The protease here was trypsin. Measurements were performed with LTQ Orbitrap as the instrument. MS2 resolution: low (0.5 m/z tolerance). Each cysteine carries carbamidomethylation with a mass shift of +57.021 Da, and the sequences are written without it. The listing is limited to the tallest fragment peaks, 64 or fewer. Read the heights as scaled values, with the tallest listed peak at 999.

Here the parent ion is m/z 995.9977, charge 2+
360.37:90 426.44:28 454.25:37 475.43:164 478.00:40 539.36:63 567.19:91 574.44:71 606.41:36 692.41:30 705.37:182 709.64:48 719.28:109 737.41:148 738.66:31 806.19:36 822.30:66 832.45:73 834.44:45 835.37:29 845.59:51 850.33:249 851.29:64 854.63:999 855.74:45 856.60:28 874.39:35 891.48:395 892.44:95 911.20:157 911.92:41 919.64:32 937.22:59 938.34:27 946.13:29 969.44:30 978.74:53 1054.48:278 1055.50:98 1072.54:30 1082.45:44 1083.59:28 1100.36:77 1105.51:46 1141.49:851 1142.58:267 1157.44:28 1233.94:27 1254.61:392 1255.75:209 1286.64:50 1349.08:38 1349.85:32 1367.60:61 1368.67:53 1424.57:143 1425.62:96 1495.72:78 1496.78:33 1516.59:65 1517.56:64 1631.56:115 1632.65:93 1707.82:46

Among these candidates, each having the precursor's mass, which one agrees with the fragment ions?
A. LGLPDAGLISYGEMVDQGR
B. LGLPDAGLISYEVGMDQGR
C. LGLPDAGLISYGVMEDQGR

A, which is LGLPDAGLISYGEMVDQGR. A count of matched b and y ions gives 25 for A, 21 for B and 22 for C.

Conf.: 99%
Explained peaks: 360.37 is y3, 475.43 is y4, 539.36 is a6, 567.19 is b6, 574.44 is y5, 606.41 is b7-H2O, 705.37 is y6, 719.28 is b8-H2O, 737.41 is b8, 832.45 is b9-H2O, 834.44 is y7, 835.37 is y7 isotope, 850.33 is b9, 851.29 is b9 isotope, 854.63 is y16++, 874.39 is y8-NH3, 891.48 is y8, 892.44 is y8 isotope, 911.20 is y17++, 919.64 is b10-H2O, 1054.48 is y9, 1055.50 is y9 isotope, 1072.54 is a11, 1082.45 is b11-H2O, 1083.59 is b11-H2O isotope, 1141.49 is y10, 1142.58 is y10 isotope, 1157.44 is b12, 1254.61 is y11, 1255.75 is y11 isotope, 1286.64 is b13, 1367.60 is y12, 1368.67 is y12 isotope, 1424.57 is y13, 1425.62 is y13 isotope, 1495.72 is y14, 1496.78 is y14 isotope, 1516.59 is b15, 1517.56 is b15 isotope, 1631.56 is b16, 1632.65 is b16 isotope, 1707.82 is y16